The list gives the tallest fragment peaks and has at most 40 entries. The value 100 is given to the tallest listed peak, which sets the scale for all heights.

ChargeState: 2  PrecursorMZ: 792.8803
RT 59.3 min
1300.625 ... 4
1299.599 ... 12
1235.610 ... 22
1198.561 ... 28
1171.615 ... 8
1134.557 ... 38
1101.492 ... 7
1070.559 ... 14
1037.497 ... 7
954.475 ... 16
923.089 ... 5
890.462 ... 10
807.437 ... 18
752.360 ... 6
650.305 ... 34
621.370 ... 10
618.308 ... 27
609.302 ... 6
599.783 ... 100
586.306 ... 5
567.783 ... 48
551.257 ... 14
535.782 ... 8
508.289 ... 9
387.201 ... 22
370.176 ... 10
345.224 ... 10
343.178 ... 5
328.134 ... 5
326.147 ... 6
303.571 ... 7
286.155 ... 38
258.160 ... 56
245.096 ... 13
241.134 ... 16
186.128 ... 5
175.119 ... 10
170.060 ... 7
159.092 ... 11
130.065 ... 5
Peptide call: WVTPM[+15.9949]M[+15.9949]GELYGLR
Confidence: 99%
Mods: oxidation on M5 and oxidation on M6 | Elemental formula: C71H109N17O20S2 | Calculated mass: 1583.7476 Da | Error: -1.0 ppm | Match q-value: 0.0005
Fragment ions:
mz,ion
159.092,imm. W
175.119,y1
245.096,internal PM[+15.9949]
258.160,a2
286.155,b2
345.224,y3
387.201,b3
508.289,y4
551.257,y9 2+
567.783,y10-CH4SO 2+
599.783,y10 2+
618.308,y11-CH4SO 2+
621.370,y5
650.305,y11 2+
807.437,y7
954.475,y8
1101.492,y9
1134.557,y10-CH4SO
1198.561,y10
1235.610,y11-CH4SO
1299.599,y11

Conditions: Sampled organism(s): Bos taurus. The sample: strain: German Holstein; material: kidney cortex and medulla; medium: total mixed ration, 15% crude protein. The protein sample was treated with trypsin for digestion. MS/MS acquired on Q Exactive HF.